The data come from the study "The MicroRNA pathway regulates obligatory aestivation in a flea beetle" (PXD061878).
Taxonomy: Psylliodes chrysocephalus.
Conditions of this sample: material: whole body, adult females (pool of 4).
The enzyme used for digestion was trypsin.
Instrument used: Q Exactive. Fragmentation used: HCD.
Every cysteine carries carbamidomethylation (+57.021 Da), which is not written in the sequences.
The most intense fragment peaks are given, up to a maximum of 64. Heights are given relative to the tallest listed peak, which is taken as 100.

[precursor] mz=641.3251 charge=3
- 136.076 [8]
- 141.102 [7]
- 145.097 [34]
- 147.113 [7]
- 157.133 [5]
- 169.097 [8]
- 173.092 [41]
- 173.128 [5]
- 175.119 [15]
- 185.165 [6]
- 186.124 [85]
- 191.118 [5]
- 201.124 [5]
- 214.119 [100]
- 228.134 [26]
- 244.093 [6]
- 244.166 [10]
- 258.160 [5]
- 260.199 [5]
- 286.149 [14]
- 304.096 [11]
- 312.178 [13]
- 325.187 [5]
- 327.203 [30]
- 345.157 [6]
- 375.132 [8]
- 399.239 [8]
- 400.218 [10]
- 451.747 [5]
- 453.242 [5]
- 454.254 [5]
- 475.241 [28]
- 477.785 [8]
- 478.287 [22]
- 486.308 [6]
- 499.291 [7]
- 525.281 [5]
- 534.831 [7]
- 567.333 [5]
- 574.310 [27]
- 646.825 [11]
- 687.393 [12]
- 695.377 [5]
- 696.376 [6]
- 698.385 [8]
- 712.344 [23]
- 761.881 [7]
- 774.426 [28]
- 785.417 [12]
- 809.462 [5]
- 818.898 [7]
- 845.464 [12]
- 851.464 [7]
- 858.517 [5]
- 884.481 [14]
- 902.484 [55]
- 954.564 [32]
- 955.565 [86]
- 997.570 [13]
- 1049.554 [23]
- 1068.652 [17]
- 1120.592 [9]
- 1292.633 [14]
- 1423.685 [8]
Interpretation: TAINVMGDAFGASIVYHR (0.99)
PTMs: none
Elemental formula: C85H132N24O25S
Theoretical neutral mass: 1920.9516 Da
Backbone bonds with an ion: 15 of 17
Taxon: Psylliodes chrysocephalus
Measured neutral mass: 1920.953 Da
Order not shown by the fragments: T1-A2, G7-D8
Marked peaks: 136.08 is imm Y, 145.10 is a2, 173.09 is b2, 173.13 is int. SI-CO, 175.12 is y1, 186.12 is int. NV-CO, 201.12 is int. SI, 214.12 is int. NV, 228.13 is int. IN, 244.09 is int. GDA, 304.10 is int. MGD, 312.18 is y2, 327.20 is int. INV, 345.16 is int. NVM, 375.13 is int. MGDA, 400.22 is b4, 451.75 is y8^2+, 475.24 is y3, 499.29 is b5, 525.28 is y9^2+, 574.31 is y4, 646.83 is y12^2+, 687.39 is y5, 712.34 is y13^2+, 761.88 is y14^2+, 774.43 is y6, 818.90 is y15^2+, 845.46 is y7, 884.48 is y8-H2O, 902.48 is y8, 1049.55 is y9, 1120.59 is y10, 1292.63 is y12, 1423.69 is y13